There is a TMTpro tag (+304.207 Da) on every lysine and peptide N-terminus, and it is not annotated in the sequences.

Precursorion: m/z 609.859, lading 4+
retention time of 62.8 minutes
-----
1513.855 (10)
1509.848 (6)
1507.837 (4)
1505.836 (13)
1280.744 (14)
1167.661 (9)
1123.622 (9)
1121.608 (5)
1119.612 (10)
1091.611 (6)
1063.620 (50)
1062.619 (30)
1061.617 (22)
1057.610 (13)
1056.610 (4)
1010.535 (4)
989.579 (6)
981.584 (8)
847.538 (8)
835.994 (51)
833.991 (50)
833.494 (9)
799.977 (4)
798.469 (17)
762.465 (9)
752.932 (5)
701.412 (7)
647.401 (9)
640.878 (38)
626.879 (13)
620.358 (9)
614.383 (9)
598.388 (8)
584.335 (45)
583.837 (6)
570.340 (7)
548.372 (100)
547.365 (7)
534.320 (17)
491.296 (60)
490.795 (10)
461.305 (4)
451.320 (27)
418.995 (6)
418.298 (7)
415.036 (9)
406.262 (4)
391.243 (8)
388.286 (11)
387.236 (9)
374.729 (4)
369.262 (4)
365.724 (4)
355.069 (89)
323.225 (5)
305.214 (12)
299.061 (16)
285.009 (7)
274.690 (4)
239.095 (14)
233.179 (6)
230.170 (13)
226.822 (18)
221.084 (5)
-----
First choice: TQITETLKDPSYK
Estimated probability: 99%
Formula: C91[13C]21H185N19[15N]6O33 | Monoisotopic mass: 2435.4093 Da | Bonds covered: 8 of 12 | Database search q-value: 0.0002 | Order taken from the database: T4-K8
Assignments: 305.214 (intact tag), 406.262 (b1), 451.320 (y1), 534.320 (b2), 614.383 (y2), 647.401 (b3), 701.412 (y3), 762.465 (b8++), 798.469 (y4)

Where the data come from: The sample material stems from Bdellovibrio bacteriovorus HD100. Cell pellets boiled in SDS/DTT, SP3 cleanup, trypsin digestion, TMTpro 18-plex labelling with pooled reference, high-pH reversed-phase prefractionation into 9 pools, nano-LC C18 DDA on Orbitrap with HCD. The sample: strain: HD100 and K-12 MG1655; material: cell pellet; genotype: wild type; medium: Ca/HEPES buffer. For digestion, trypsin was used. What were the spectra measured on? Orbitrap Fusion Lumos.